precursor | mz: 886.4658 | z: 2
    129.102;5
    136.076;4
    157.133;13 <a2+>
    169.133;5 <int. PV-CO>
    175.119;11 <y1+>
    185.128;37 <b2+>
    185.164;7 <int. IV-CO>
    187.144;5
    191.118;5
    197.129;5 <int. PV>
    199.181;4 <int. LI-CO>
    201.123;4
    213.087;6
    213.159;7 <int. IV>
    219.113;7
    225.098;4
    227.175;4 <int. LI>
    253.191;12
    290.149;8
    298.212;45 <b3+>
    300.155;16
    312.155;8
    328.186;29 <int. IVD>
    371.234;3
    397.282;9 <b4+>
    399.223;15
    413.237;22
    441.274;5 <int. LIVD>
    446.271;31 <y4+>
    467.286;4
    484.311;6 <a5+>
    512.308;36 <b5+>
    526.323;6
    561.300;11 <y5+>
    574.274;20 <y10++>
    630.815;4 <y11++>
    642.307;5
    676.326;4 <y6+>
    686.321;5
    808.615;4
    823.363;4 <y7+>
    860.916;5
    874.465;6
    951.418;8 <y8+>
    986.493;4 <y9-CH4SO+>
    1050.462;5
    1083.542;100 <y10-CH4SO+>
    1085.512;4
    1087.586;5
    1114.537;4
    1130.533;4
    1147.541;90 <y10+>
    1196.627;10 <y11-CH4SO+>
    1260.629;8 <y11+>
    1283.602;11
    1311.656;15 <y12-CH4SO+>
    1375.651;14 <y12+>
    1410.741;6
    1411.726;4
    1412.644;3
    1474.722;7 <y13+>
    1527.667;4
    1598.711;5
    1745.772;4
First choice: ALIVDIPVQM[+15.9949]DDGTIR (confidence 99%)
PTMs: oxidation on M10; Elemental formula: C76H130N20O26S; Monoisotopic mass: 1770.9186 Da; Precursor mass error: -0.9 ppm; Share of listed intensity explained: 72%; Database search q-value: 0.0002; Precursor neutral mass: 1770.917 Da

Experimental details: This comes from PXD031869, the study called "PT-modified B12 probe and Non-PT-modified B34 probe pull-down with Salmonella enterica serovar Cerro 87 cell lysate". Sample from Salmonella enterica subsp. enterica serovar Cerro. Experimental condition: strain: Cerro 87; material: cell lysate pull-down; medium: LB; treatment: PT-modified DNA probe B12 pull-down. The proteins were cleaved with trypsin. Instrument of acquisition: Q Exactive.